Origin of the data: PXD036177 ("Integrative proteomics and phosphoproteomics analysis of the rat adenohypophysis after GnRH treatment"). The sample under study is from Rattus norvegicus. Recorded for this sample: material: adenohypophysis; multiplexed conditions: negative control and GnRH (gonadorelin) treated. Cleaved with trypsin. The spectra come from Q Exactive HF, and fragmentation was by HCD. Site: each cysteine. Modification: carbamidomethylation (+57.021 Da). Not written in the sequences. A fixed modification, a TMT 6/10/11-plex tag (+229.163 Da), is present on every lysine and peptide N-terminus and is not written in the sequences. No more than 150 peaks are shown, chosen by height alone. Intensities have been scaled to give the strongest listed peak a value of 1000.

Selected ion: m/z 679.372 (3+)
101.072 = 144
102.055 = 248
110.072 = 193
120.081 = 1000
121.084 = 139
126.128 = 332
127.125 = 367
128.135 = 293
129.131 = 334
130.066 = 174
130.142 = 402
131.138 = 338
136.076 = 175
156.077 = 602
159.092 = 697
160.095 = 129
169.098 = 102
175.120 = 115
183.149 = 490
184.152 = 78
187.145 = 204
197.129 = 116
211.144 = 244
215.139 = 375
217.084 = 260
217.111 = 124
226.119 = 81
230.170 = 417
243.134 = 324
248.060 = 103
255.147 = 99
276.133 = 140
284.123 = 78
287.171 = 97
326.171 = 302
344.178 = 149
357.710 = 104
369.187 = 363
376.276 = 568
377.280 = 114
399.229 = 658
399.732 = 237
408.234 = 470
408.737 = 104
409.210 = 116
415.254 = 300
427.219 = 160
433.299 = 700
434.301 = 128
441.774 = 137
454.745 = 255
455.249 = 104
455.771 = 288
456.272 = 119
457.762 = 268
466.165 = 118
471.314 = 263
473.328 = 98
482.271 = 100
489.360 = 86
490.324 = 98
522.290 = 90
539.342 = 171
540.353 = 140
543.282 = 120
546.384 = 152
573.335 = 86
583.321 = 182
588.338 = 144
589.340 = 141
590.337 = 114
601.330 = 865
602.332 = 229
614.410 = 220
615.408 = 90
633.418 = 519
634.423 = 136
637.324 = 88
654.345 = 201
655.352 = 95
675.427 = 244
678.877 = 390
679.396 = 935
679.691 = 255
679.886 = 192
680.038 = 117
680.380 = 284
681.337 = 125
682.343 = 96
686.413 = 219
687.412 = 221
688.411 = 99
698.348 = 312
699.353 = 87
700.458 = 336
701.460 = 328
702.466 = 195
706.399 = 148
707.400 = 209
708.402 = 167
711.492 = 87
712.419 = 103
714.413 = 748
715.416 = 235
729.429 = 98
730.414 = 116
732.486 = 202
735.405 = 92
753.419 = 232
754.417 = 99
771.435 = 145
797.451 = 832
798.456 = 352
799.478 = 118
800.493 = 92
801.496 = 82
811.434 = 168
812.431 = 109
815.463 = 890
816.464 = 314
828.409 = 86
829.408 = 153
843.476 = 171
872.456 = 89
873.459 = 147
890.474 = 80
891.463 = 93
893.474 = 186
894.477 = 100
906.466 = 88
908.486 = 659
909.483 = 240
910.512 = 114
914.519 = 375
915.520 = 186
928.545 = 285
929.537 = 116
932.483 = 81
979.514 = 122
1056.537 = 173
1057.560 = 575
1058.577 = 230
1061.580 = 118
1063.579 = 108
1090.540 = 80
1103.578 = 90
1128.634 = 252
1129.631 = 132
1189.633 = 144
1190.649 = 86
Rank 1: GQWLTLEAPLDTINVH
Estimated probability: 99%
PTMs: only the fixed ones | Elemental formula: C90[13C]4H147N22[15N]O27 | Calculated mass: 2035.0941 Da | Backbone bonds with an ion: 14 of 15 | Protein match: Lysosomal alpha-glucosidase (Gaa, Q6P7A9) | Location: 803-818 | Species: Rattus norvegicus | Measured neutral mass: 2035.094 Da | Order not fixed by the main ion series: G1-Q2
Interpreted peaks:
101.072  imm Q
102.055  imm E
110.072  imm H
126.128  reporter ion
127.125  reporter ion
128.135  reporter ion
129.131  reporter ion
130.142  reporter ion
131.138  reporter ion
156.077  y1
159.092  imm W
160.095  imm W isotope
230.170  intact tag
255.147  y2
326.171  internal-PLD
369.187  y3
415.254  b2
427.219  internal-PLDT
454.745  y8^2
455.249  y8^2 isotope
482.271  y4
573.335  a3
583.321  y5
601.330  b3
602.332  b3 isotope
654.345  internal-PLDTIN
655.352  internal-PLDTIN isotope
698.348  y6
699.353  y6 isotope
714.413  b4
715.416  b4 isotope
797.451  b5-H2O
798.456  b5-H2O isotope
811.434  y7
812.431  y7 isotope
815.463  b5
816.464  b5 isotope
890.474  y8-H2O
891.463  y8-NH3
908.486  y8
909.483  y8 isotope
928.545  b6
979.514  y9
1090.540  y10-H2O
1128.634  b8
1129.631  b8 isotope